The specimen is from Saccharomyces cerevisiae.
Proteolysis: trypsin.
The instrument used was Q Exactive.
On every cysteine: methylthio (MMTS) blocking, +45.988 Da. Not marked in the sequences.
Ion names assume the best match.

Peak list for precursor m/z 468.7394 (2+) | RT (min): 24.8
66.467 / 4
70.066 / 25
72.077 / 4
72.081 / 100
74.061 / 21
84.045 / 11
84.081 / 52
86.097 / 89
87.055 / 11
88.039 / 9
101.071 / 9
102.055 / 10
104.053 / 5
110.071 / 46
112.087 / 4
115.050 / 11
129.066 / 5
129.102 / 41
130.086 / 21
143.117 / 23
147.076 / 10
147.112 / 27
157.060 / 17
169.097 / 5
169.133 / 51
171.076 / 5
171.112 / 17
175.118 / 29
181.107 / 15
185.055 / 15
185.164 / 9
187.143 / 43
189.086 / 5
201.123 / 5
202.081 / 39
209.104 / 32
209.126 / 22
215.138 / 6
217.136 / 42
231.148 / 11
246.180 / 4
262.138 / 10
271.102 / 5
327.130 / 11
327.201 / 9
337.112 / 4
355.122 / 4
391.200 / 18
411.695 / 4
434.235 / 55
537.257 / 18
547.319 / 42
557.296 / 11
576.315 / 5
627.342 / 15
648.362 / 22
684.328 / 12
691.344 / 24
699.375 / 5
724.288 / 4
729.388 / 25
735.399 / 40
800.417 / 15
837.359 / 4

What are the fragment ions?
175.12 y1 +R, 434.24 y4 +STA, 547.32 y5 +I, 648.36 y6 +T, 735.40 y7 +S, 202.08 b2 +SN, 185.06 b2-NH3, 271.10 b3-H2O, 74.06 imm T, 86.10 imm L/I, 87.06 imm N, 112.09 imm R-NH3

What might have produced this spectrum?
1) SNSTISTAR (confidence 0.99)